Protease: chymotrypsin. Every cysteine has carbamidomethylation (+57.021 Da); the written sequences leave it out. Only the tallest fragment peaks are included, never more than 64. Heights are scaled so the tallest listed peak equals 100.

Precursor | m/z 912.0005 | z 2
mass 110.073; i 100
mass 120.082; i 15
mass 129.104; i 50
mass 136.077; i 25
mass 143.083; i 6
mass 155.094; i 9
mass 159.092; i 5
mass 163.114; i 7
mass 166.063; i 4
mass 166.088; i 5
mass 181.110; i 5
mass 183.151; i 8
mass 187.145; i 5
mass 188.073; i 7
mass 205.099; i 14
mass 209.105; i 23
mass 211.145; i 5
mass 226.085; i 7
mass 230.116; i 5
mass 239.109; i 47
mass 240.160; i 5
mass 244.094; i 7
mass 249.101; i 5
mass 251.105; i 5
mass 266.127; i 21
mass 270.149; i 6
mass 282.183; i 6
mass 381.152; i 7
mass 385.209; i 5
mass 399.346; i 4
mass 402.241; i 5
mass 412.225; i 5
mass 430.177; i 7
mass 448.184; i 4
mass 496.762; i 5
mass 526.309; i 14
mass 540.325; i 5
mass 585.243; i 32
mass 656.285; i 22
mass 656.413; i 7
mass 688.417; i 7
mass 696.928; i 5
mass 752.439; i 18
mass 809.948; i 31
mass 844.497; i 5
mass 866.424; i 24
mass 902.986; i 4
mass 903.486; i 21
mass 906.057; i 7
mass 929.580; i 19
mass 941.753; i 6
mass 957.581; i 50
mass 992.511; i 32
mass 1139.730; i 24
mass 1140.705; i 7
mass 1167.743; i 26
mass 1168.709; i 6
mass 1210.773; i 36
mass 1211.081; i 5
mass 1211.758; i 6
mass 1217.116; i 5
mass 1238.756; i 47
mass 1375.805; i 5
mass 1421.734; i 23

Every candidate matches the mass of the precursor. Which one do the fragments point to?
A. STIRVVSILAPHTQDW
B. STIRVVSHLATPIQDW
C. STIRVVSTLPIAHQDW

C, sequence STIRVVSTLPIAHQDW. The b and y ion matches total 7 for A, 7 for B and 13 for C.

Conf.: 99%
Fragment ions:
ion	m/z
imm H	110.073
b9	957.581
b12	1238.756
y4	585.243
b15²⁺	809.948
y7	866.424
internal-AH	209.105
y5	656.285
internal-HQ	266.127
precursor-NH3²⁺	903.486
a9	929.580
b14²⁺	752.439
y1	205.099
internal-LP-CO	183.151
y3-H2O	430.177
b13²⁺	688.417
b6	656.413
internal-QD	244.094
internal-HQD	381.152
internal-PIA	282.183
b8	844.497
imm W	159.092
internal-AH-CO	181.110
b5-NH3	540.325
internal-LP	211.145
b13	1375.805
precursor-H2O²⁺	902.986
y3	448.184